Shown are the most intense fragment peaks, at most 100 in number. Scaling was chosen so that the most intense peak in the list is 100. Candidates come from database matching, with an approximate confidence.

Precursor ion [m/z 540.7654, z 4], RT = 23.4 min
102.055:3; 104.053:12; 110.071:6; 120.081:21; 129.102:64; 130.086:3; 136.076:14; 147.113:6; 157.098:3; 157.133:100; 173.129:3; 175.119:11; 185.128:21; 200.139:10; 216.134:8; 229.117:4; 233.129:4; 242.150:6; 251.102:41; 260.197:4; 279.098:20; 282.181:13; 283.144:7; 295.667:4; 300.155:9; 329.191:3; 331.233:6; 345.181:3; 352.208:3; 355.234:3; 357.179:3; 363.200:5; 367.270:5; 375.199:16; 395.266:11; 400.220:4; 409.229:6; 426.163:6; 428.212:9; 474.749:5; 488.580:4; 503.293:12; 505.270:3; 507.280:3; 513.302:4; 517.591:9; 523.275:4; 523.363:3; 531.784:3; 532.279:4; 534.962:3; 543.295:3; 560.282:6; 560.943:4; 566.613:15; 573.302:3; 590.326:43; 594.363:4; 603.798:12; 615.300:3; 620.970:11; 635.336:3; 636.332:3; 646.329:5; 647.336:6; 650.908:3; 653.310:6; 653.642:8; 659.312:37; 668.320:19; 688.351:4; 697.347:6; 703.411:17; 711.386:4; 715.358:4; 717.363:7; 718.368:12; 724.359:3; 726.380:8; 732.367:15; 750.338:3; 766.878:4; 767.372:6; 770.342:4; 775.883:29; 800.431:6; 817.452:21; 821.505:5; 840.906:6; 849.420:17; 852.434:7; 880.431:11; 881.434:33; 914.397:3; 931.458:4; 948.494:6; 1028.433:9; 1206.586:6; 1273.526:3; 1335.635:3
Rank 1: AIDYFSKESGNMNLSKAER
Chance of being right: 99%
Modifications: none
Chemical formula: C92H146N26O32S
Precursor error: +0.4 ppm
Share of listed intensity explained: 64%
Cleavages seen: 15 of 18
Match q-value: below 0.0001
Precursor neutral mass: 2159.032 Da
Order not shown by the fragments: A1-I2, G10-N11, A17-E18
Interpreted peaks: immonium E = 102.055 | immonium M = 104.053 | immonium F = 120.081 | immonium Y = 136.076 | a2 = 157.133 | y1 = 175.119 | b2 = 185.128 | internal KA = 200.139 | internal SK = 216.134 | internal ID = 229.117 | internal DY-CO = 251.102 | internal DY = 279.098 | y5^2+ = 295.667 | b3 = 300.155 | y6^2+ = 352.208 | internal FSK = 363.200 | y3 = 375.199 | y7-H2O^2+ = 400.220 | y7^2+ = 409.229 | internal DYF = 426.163 | y8^2+ = 474.749 | y13^3+ = 488.580 | y4 = 503.293 | y14^3+ = 517.591 | y10^2+ = 560.282 | y15^3+ = 566.613 | y5-NH3 = 573.302 | y5 = 590.326 | y11^2+ = 603.798 | y16^3+ = 620.970 | y17^3+ = 659.312 | y12^2+ = 668.320 | y6 = 703.411 | y13^2+ = 732.367 | y14-H2O^2+ = 766.878 | y14-NH3^2+ = 767.372 | y14^2+ = 775.883 | y7-NH3 = 800.431 | y7 = 817.452 | y15-NH3^2+ = 840.906 | y15^2+ = 849.420 | y8-NH3 = 931.458 | y8 = 948.494 | y11 = 1206.586 | y12 = 1335.635

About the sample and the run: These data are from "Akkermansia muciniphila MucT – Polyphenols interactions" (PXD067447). Sample from Akkermansia muciniphila ATCC BAA-835. Recorded for this sample: strain: MucT (ATCC BAA-835); material: cells; medium: basal medium; treatment: vehicle control; time: 21 h. Protein digestion was performed with trypsin. Measured on Orbitrap Exploris 480 (HCD).